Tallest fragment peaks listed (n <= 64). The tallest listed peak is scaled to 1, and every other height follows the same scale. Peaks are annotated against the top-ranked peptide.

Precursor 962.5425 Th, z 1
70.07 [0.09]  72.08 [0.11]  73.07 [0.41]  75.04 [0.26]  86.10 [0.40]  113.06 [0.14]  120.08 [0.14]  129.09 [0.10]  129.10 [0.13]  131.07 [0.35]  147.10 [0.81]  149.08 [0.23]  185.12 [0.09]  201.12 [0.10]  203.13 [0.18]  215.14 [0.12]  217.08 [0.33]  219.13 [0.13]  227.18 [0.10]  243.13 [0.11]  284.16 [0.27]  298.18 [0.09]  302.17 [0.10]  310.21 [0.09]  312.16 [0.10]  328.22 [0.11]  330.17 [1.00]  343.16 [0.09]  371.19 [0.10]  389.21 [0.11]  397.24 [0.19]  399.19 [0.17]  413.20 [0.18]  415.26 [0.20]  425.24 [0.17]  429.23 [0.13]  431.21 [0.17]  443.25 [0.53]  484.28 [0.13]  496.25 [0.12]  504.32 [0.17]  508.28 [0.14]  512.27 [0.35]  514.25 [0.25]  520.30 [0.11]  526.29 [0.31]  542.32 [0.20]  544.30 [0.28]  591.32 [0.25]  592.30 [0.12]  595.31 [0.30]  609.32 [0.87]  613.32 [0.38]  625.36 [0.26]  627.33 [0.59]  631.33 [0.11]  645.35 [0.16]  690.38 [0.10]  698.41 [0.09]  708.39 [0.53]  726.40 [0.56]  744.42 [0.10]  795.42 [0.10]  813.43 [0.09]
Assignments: y2 +SL at 219.13 | y5 +TTV at 520.30 | b2 +SE at 217.08 | b3 +L at 330.17 | b4 +L at 443.25 | b5 +T at 544.30 | b6 +T at 645.35 | b7 +V at 744.42 | y2-H2O at 201.12 | b4-H2O at 425.24 | b5-H2O at 526.29 | b6-H2O at 627.33 | b7-H2O at 726.40 | b8-H2O at 813.43 | a3 at 302.17 | a4 at 415.26 | LLT-H2O internal at 310.21 | LLT internal at 328.22 | TTVS internal at 389.21 | imm. V at 72.08 | imm. L/I at 86.10
Proposed peptides:
1. SELLTTVSL (confidence 0.99)
Molecular formula: C42H75N9O16 | Share of listed intensity explained: 38% | Backbone bonds with an ion: 6 of 8 | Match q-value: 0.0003 | Protein's organism: Homo sapiens | Stretches of unproven order: S1-E2, S8-L9

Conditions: The material is from Homo sapiens. HLA class I peptides immunopurified from 1x10^9 cells with W6/32 antibody, eluted with 1% TFA, 5 kDa filtered; Reprosil C18-Aqua capillary column, 180 min 7-40% acetonitrile gradient, Q Exactive Plus data-dependent MS/MS. Recorded for this sample: strain: HMy2.C1R transfected with HLA-B*40:02; material: B lymphoblastoid cells; extract: HLA class I-bound peptides (W6/32 immunoaffinity, acid elution). Measurement was carried out with no protease digestion. Fragmentation | HCD.